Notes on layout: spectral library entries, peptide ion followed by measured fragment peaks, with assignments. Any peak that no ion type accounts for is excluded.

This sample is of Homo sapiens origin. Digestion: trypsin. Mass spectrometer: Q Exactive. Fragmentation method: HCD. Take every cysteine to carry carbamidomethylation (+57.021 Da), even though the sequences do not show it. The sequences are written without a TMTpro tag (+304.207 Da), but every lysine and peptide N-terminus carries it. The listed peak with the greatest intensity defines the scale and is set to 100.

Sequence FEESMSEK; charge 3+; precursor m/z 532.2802
[
104.053	100 immonium M
451.319	76 y1
667.393	34 y3
120.081	32 immonium F
797.398	31 b4
102.055	25 immonium E
710.366	23 b3
580.361	21 y2
779.387	19 b4-18
452.281	16 b1
581.324	16 b2
217.081	15 int ES
305.214	13 whole tag
189.087	13 int ES-28
199.071	12 int ES-18
191.085	7 int SM-28
562.350	6 y2-18
219.079	5 int SM
201.069	4 int SM-18
649.381	4 y3-18
928.439	4 b5
424.287	3 a1
682.372	2 a3
769.404	2 a4
900.443	2 a5
553.329	2 a2
]
Posterior probability: 99%

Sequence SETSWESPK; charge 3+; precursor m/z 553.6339
[
159.091	100 immonium W
548.372	63 y2
709.368	37 b4
451.319	34 y1
691.357	16 b4-18
635.404	16 y3
102.055	16 immonium E
622.336	14 b3
274.689	10 y2^2
895.439	9 b5
157.097	8 int SP-28
521.288	7 b2
199.071	7 int ES-18
316.129	7 int WE
305.214	6 whole tag
274.118	6 int SW
185.092	4 int SP
1024.488	4 b6
392.245	4 b1
764.447	4 y4
403.160	3 int SWE
256.108	3 int SW-18
746.437	3 y4-18
1111.515	3 b7
246.123	3 int SW-28
867.447	3 a5
604.326	3 b3-18
171.076	2 int TS-18
681.374	2 a4
189.087	2 int TS
877.435	2 b5-18
217.081	2 int ES
617.392	2 y3-18
167.081	1 int SP-18
]
Posterior probability: 99%

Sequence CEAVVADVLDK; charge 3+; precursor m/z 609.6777
[
566.346	100 y2
764.392	93 b4
451.319	71 y1
679.429	66 y3
286.139	58 int VAD
665.321	50 b3
1049.525	25 b7
305.214	23 whole tag
102.055	18 immonium E
594.287	14 b2
863.461	11 b5
893.525	9 y5
465.244	5 b1
385.207	5 int VVAD
964.556	4 y6
778.496	3 y4
736.394	3 a4
]
Posterior probability: 99%

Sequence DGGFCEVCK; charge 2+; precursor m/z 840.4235
[
420.241	100 b1
1260.599	33 y8
451.319	24 y1
611.349	20 y2
305.214	12 whole tag
710.419	8 y3
681.349	6 b4
970.425	6 b6
1069.489	5 b7
999.492	5 y5
]
Posterior probability: 99%